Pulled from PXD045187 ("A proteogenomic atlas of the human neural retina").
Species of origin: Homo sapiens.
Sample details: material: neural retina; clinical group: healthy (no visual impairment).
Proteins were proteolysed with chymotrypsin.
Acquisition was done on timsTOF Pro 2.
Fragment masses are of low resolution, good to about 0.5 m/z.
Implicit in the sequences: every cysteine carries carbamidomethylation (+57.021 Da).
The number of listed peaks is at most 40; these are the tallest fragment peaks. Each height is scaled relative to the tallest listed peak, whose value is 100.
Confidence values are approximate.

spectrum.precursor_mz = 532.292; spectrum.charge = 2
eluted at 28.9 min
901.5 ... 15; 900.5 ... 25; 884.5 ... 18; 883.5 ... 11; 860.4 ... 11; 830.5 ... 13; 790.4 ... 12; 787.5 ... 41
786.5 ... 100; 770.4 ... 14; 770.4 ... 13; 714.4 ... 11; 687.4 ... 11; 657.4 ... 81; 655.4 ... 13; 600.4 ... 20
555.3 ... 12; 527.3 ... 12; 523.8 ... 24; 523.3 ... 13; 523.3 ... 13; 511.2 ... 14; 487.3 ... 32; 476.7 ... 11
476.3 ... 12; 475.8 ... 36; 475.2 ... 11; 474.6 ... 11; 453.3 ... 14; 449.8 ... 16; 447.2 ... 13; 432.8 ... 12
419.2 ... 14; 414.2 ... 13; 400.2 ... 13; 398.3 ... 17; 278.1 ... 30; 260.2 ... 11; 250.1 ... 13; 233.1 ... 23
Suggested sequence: YNEGLNIKL
Confidence: near certain, 99%
Modifications: none | Elemental formula: C48H78N12O15 | Share of listed intensity explained: 51% | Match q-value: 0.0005 | Cleavage: one end was not made by the enzyme
Matched peaks: 260.2 (y2), 487.3 (y4), 600.4 (y5), 657.4 (y6), 786.5 (y7), 900.5 (y8), 278.1 (b2), 883.5 (y8-NH3), 447.2 (b4-NH3), 250.1 (a2), 523.3 (parent-H2O++), 787.5 (y7 isotope), 901.5 (y8 isotope)